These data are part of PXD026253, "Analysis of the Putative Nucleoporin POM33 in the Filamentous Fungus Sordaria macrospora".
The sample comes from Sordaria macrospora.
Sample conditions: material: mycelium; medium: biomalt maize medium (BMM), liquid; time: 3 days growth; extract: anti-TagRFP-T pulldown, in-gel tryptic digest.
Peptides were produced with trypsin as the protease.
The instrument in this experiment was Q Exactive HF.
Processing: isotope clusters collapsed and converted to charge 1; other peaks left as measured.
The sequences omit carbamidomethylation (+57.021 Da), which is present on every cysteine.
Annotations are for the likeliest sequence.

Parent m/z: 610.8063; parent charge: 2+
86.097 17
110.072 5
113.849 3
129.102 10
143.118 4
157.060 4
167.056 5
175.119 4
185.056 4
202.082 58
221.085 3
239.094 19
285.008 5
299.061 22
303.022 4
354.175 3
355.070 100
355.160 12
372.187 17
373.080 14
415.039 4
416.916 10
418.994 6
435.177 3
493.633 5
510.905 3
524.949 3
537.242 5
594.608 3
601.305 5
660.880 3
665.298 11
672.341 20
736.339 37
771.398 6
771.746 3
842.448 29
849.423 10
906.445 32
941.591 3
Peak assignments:
m/z 175.119: y1 +R
m/z 537.242: y4 +TM(+15.99)N
m/z 665.298: y5 +Q
m/z 736.339: y6 +A
m/z 849.423: y7 +I
m/z 906.445: y8 +G
m/z 202.082: b2 +SN
m/z 372.187: b4 +IG
m/z 601.305: y5-CH4SO
m/z 672.341: y6-CH4SO
m/z 842.448: y8-CH4SO
m/z 185.056: b2-NH3
m/z 354.175: b4-H2O
m/z 355.160: b4-NH3
m/z 86.097: imm(L/I)
Hits:
1) SNIGIAQTM(+15.99)NR | confident, 99%
Formula: C48H85N17O18S | Theoretical neutral mass: 1219.5979 Da | Precursor error: +0.1 ppm | Matched intensity: 51% | Bond coverage: 7 of 10 | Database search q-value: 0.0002 | Source protein: Major facilitator superfamily (MFS) profile domain-containing protein (SMACR_08346, A0A8S8ZNA1) | Protein's organism: Sordaria macrospora | Observed mass: 1219.598 Da | Order taken from the database: S1-N2, T8-N10